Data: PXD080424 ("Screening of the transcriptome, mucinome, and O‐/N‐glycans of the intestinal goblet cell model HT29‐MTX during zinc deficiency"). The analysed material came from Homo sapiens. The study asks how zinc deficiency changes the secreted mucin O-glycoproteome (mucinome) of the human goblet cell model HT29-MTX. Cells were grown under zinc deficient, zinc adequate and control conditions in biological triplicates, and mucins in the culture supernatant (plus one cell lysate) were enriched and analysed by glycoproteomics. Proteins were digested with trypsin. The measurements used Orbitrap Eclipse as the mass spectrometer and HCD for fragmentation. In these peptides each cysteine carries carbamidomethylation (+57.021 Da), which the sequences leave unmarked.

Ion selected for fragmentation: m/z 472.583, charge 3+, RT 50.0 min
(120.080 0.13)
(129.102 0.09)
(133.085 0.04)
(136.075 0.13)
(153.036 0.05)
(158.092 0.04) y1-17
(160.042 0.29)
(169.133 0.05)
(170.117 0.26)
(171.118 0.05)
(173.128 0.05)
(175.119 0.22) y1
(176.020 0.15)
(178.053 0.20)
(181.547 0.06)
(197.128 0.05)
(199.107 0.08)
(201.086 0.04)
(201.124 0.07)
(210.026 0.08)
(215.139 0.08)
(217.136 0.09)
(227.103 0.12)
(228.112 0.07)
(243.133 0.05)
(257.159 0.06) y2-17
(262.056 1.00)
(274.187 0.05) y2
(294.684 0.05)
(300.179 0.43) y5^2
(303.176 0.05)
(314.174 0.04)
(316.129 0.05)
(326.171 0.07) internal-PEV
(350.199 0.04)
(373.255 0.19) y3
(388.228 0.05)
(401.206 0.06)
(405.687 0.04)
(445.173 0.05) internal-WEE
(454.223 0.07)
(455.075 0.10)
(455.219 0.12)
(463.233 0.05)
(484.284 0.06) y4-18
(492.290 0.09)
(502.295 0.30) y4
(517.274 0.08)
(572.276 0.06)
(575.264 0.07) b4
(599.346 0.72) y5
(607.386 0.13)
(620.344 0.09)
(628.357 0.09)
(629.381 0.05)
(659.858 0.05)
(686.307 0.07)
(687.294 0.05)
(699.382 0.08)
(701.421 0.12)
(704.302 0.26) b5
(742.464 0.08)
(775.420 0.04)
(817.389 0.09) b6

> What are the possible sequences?
KMWEELPEVVR
P(correct): 99%

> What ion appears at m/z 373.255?
The peak at m/z 373.255 belongs to y3, i.e. the last 3 residues (VVR), charge 1+.

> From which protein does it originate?
D-beta-hydroxybutyrate dehydrogenase, mitochondrial (BDH1, Q02338), residues 259 to 269.